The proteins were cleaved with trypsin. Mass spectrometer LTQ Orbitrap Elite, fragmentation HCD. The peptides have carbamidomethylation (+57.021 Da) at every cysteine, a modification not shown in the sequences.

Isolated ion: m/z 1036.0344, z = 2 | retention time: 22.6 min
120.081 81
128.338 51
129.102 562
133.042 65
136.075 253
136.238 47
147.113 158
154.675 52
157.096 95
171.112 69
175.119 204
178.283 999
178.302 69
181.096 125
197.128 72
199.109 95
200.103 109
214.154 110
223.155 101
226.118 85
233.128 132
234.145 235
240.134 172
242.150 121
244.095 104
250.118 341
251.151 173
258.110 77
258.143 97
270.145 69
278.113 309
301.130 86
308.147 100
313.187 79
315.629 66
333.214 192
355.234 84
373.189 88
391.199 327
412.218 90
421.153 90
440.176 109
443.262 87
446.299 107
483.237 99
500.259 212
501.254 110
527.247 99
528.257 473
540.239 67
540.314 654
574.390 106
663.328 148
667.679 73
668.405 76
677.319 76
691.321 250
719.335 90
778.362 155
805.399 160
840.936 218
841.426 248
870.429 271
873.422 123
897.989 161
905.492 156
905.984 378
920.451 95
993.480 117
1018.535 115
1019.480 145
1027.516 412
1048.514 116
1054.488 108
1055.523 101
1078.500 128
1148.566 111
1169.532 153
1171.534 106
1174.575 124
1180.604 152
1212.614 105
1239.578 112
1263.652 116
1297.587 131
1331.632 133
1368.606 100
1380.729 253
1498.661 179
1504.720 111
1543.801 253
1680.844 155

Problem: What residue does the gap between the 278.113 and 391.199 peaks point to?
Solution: Peak-to-peak difference 113.086; matches leucine or isoleucine (L/I), residue mass 113.084.

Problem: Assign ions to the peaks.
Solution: {"y1-H2O": 129.102, "immonium Y": 136.075, "y1": 147.113, "y2": 234.145, "a2": 250.118, "b2": 278.113, "y3": 333.214, "b3-H2O": 373.189, "b3": 391.199, "y8-NH3²⁺": 443.262, "y4": 446.299, "a4": 500.259, "int YSLY": 527.247, "b4": 528.257, "y5": 574.390, "a5": 663.328, "b5": 691.321, "b6": 778.362, "y14²⁺": 840.936, "b7-H2O": 873.422, "parent-NH3²⁺": 1027.516, "b8": 1054.488, "b9": 1169.532, "y10": 1180.604, "b10": 1297.587, "b11": 1368.606, "y12": 1380.729, "y13": 1543.801, "y14": 1680.844}

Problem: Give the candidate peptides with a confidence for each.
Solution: {"NYLHYSLYDQAEKLVSK": "90%"}

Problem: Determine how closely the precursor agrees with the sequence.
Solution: Taking 1036.0284 as the calculated m/z, the error equals +5.8 ppm.

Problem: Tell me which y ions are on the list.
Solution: y1, y2, y3, y4, y5, y10, y12, y13 and y14.